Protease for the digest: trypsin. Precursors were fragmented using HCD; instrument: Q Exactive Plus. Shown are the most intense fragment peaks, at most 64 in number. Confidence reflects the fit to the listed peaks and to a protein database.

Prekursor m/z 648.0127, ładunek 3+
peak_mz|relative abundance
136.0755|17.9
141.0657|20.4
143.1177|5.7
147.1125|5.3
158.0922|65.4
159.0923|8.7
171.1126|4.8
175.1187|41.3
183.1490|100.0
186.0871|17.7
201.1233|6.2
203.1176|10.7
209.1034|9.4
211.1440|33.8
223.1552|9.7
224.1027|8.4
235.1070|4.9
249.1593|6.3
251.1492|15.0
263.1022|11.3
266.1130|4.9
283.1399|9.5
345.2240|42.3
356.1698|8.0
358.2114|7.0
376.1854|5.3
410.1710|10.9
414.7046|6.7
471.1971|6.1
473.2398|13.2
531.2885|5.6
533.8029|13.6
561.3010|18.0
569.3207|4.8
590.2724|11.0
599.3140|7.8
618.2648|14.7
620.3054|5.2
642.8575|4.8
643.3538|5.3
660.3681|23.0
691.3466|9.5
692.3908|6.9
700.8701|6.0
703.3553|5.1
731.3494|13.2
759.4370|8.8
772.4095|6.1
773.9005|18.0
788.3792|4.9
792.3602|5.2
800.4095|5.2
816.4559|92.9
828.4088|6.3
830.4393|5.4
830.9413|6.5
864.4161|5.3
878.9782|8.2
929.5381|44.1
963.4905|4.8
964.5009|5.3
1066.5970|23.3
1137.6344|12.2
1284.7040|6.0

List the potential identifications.
NAPIFDFAHVGIVTDAVR - 99%

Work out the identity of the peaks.
y1 at 175.12, y3 at 345.22, y5 at 561.30, y6 at 660.37, y9 at 929.54, y10 at 1066.60, y10^2 at 533.80, y11 at 1137.63, y11^2 at 569.32, y12 at 1284.70, y12^2 at 642.86, y14^2 at 773.90, y15^2 at 830.44, y16^2 at 878.98, b2 at 186.09, b3 at 283.14, b3-NH3 at 266.11, a2 at 158.09, internal-FAH at 356.17, internal-PIF at 358.21, internal-IFD at 376.19, internal-FDF at 410.17, internal-DFAH at 471.20, internal-PIFD at 473.24, internal-PIFDF at 620.31, internal-PIFDFA at 691.35, y12^2+i at 643.35, y15^2+i at 830.94